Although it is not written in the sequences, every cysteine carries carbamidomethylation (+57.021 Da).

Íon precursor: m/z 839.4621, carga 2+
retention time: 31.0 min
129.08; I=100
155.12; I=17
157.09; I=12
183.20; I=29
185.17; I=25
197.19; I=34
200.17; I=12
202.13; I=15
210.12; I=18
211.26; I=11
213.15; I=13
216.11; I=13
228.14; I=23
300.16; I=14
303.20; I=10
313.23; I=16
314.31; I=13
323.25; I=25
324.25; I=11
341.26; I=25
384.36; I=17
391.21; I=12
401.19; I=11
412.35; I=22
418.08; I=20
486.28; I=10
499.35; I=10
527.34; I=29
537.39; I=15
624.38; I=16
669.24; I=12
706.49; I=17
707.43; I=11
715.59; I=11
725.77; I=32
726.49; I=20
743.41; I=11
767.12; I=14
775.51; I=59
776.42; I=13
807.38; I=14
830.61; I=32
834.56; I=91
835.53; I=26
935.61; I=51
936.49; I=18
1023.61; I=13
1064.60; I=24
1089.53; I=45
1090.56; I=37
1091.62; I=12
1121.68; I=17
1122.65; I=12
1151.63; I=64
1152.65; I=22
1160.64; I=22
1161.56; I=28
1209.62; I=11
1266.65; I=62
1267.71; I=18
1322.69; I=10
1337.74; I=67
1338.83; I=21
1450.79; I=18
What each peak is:
y1-H2O+: 129.08
y7+: 834.56
y12+: 1337.74
y10+: 1151.63
y11+: 1266.65
y14++: 775.51
y8+: 935.61
precursor-H2O++: 830.61
y13++: 725.77
b5+: 527.34
y7+ iso1: 835.53
b3-H2O+: 323.25
b3+: 341.26
y9+: 1064.60
b2+: 228.14
b4+: 412.35
y10+ iso1: 1152.65
y12+ iso1: 1338.83
y8+ iso1: 936.49
y11+ iso1: 1267.71
b2-H2O+: 210.12
y13+: 1450.79
a4+: 384.36
a3+: 313.23
y5+: 624.38
y4+: 537.39
a2+: 200.17
b7+: 743.41
y2+: 303.20
a5+: 499.35
Call: KVLADSETPLSAYRK
Match confidence: 99%
Monoisotopic mass: 1676.9097 Da; Intensity explained: 62%; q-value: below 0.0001; From protein: Anthranilate synthase component 1 (trpE, A0QX93); Taxon: Mycolicibacterium smegmatis; Order not fixed by the main ion series: P9-L10, A12-Y13, R14-K15

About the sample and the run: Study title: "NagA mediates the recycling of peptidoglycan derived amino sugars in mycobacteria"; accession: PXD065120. Species sampled: Mycolicibacterium smegmatis. Sample details: material: whole cells; medium: Middlebrook 7H9; time: mid-exponential phase (OD600 0.8); genotype: nagA deletion mutant. The peptides result from digestion with trypsin. The instrument used was Orbitrap Fusion. Expect fragment mass errors of up to 0.5 m/z.